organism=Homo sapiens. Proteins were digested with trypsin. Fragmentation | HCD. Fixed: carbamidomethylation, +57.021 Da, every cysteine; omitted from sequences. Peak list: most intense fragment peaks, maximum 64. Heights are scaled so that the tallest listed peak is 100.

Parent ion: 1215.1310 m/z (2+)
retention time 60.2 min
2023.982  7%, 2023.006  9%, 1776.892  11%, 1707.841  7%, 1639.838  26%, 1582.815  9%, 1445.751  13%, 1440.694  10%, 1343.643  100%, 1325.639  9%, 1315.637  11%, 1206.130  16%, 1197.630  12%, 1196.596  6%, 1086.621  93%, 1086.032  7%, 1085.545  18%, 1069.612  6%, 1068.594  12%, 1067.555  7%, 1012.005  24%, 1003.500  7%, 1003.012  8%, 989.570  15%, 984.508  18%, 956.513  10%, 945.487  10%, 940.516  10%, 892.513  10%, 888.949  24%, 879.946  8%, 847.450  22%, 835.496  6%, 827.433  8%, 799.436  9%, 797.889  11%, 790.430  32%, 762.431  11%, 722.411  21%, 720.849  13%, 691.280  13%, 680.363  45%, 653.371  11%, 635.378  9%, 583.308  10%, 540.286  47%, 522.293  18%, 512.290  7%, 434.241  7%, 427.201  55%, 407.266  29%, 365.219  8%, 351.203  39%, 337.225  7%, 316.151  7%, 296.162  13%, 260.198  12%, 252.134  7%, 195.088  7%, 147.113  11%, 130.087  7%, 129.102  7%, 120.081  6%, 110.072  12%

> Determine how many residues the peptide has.
22 residues.

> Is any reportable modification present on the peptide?
Yes. Present: cyclisation to pyroglutamate on the N-terminus.

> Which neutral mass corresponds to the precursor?
2428.247 Da, found by subtracting 1.00728 from the m/z and multiplying the difference by 2.

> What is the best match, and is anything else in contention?
[Gln->pyro-Glu]-QALMLLHGHTEEPPGLSLDFLK
Confidence in the match: secure
Other possibilities: -

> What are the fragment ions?
110.072 Imm-H; 120.081 Imm-F; 129.102 y1-H2O; 130.087 y1-NH3; 147.113 y1; 195.088 int. HG; 252.134 int. PPG; 260.198 y2; 296.162 b3; 316.151 int. SLD; 365.219 int. PPGL; 407.266 y3; 427.201 b4; 512.290 a5; 522.293 y4; 540.286 b5; 583.308 int. PGLSLD; 635.378 y5; 653.371 b6; 720.849 b13++; 722.411 y6; 762.431 a7; 790.430 b7; 797.889 b15++; 835.496 y7; 847.450 b8; 879.946 y16-H2O++; 888.949 y16++; 892.513 y8; 945.487 y17++; 956.513 a9; 984.508 b9; 989.570 y9; 1003.500 b19-NH3++; 1012.005 b19++; 1067.555 y19++; 1086.621 y10; 1196.596 b11-H2O; 1206.130 parent-H2O++; 1325.639 b12-H2O; 1343.643 b12; 1440.694 b13; 1445.751 y13; 1582.815 y14; 1639.838 y15; 1707.841 b16; 1776.892 y16; 2023.006 b19

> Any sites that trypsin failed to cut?
No missed sites.

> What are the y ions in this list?
y1, y2, y3, y4, y5, y6, y7, y8, y9, y10, y13, y14, y15, y16, y17 and y19.

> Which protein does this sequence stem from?
5-hydroxytryptamine receptor 2C (HTR2C, P28335), residues 244 to 265.

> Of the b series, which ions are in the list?
b3, b4, b5, b6, b7, b8, b9, b12, b13, b15, b16 and b19.